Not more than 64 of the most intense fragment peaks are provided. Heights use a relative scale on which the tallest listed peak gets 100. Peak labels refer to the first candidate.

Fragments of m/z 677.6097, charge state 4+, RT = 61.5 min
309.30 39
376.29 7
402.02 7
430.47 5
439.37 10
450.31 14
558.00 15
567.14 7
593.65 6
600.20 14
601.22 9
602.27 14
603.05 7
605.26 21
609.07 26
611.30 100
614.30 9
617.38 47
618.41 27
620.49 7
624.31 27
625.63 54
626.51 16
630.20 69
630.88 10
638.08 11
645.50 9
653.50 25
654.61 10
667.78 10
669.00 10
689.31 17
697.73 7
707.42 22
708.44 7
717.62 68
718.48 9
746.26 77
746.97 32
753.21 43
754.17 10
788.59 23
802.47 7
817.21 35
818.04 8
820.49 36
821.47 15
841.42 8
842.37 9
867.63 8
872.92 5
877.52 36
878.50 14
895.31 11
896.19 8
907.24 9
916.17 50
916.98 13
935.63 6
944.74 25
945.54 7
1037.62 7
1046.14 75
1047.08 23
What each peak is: 309.30 = y4^2, 376.29 = y1, 450.31 = b2, 602.27 = b4-18 or b11^2, 611.30 = y19^3, 617.38 = y4, 620.49 = b4, 630.20 = y20^3, 653.50 = y12^2, 689.31 = b5-18 or y13^2, 707.42 = b5, 708.44 = b5 13C, 717.62 = y14^2, 753.21 = y15^2, 788.59 = y16^2, 802.47 = b6-18, 817.21 = y17^2, 820.49 = b6, 821.47 = b6 13C, 867.63 = y18^2, 877.52 = b7, 878.50 = b7 13C, 916.17 = y19^2, 935.63 = y20-18^2, 944.74 = y20^2, 1046.14 = b22^2
Suggested sequence: [+229.1629]-GYP[+15.9949]GSIGPTGAAGAPGPHGSVGP[+15.9949]AGK[+229.1629] 70%; another sequence or form 30%

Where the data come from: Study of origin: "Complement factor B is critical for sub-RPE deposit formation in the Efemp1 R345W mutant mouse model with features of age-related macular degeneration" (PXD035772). Source species: Mus musculus. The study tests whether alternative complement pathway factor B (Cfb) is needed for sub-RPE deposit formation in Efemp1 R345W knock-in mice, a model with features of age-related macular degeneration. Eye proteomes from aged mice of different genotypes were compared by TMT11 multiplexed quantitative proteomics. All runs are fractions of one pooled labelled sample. Enzyme: trypsin. Peptides were fragmented with CID and the spectra were recorded on Orbitrap Fusion Lumos. Expect fragment mass errors of up to 0.5 m/z.